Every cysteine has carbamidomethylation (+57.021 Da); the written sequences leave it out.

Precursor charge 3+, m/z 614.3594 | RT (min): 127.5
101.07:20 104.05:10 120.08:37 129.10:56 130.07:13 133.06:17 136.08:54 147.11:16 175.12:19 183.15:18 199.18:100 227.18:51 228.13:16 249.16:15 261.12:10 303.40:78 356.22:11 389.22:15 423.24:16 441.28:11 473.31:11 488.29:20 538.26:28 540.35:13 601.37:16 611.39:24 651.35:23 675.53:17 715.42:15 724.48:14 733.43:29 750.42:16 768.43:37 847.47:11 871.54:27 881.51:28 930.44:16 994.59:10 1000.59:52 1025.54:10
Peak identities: y1 at 133.06, y4 at 473.31, y6 at 733.43, y7 at 847.47, b7 at 768.43, b8 at 881.51, b9 at 994.59, y2-18 at 228.13, b7-18 at 750.42, PYK internal at 389.22, PYKV internal at 488.29, PYKVL internal at 601.37, imm(Y) at 136.08
Peptide: KLLDPNSILNPYKVLN (probable)
Modifications: none; Theoretical neutral mass: 1840.0458 Da; Explained intensity: 28%; Cleavages seen: 6 of 15; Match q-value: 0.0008; Observed mass: 1840.056 Da

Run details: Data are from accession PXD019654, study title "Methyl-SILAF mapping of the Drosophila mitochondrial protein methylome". The sample was taken from Drosophila melanogaster. Protein digestion was performed with trypsin. Frag. method: HCD.